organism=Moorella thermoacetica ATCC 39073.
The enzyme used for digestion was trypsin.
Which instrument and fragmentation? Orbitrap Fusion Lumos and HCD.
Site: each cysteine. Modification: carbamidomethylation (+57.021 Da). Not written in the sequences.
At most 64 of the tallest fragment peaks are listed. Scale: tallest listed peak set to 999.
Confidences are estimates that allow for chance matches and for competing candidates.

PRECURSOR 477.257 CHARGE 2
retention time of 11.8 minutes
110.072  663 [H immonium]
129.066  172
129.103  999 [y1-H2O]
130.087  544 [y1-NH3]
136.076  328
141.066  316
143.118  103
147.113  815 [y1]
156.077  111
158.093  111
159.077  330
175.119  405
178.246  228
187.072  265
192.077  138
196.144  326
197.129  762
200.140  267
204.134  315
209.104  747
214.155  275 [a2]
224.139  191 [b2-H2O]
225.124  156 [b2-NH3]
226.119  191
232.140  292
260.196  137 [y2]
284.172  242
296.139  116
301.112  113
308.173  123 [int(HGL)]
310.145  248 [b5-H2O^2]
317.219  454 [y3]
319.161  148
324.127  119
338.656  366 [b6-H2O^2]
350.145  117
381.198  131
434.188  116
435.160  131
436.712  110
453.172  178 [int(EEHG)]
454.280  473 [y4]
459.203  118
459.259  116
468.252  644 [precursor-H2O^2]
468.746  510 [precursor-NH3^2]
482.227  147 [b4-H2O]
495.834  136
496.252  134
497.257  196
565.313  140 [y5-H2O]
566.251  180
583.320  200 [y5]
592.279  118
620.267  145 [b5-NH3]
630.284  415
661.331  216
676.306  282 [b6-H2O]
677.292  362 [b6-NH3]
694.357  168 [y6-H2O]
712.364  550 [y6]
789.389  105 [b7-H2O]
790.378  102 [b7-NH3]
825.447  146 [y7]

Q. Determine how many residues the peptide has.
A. It contains 8 residues.

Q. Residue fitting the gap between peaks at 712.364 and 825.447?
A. Peak-to-peak difference 113.083; matches leucine or isoleucine (L/I), residue mass 113.084.

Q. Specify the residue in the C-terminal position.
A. Lysine (K).

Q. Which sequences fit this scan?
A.
  QLEEHGLK (firm, 99%)

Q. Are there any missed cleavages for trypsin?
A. Missed sites: 0.